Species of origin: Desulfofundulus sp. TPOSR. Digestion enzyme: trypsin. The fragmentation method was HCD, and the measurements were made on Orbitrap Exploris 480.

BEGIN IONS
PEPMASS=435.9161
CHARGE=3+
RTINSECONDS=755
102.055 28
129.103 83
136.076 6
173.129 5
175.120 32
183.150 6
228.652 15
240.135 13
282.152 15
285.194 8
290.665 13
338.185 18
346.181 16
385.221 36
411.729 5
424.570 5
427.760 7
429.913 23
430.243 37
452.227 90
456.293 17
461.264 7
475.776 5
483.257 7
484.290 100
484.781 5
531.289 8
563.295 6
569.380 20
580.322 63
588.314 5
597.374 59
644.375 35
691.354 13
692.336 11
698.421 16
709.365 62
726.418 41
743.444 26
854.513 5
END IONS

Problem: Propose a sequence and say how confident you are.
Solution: LRDVIEKNYR
Assignment confidence: 99%

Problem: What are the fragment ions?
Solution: 102.055 = E immonium, 136.076 = Y immonium, 175.120 = y1, 282.152 = y4-NH3++, 290.665 = y4++, 338.185 = y2, 346.181 = y5-H2O++, 385.221 = b3, 411.729 = y6++, 427.760 = b7++, 429.913 = precursor-H2O+++, 430.243 = precursor-NH3+++, 452.227 = y3, 456.293 = a4, 461.264 = y7++, 475.776 = b8-H2O++, 484.290 = b4, 484.781 = b8++, 563.295 = y4-NH3, 569.380 = a5, 580.322 = y4, 588.314 = y9-NH3++, 597.374 = b5, 691.354 = y5-H2O, 692.336 = y5-NH3, 698.421 = a6, 709.365 = y5, 726.418 = b6, 854.513 = b7

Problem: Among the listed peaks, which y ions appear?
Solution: y1, y2, y3, y4, y5, y6 and y7.

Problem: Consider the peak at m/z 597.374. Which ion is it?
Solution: The peak at m/z 597.374 belongs to b5, i.e. the first 5 residues (LRDVI), charge 1+.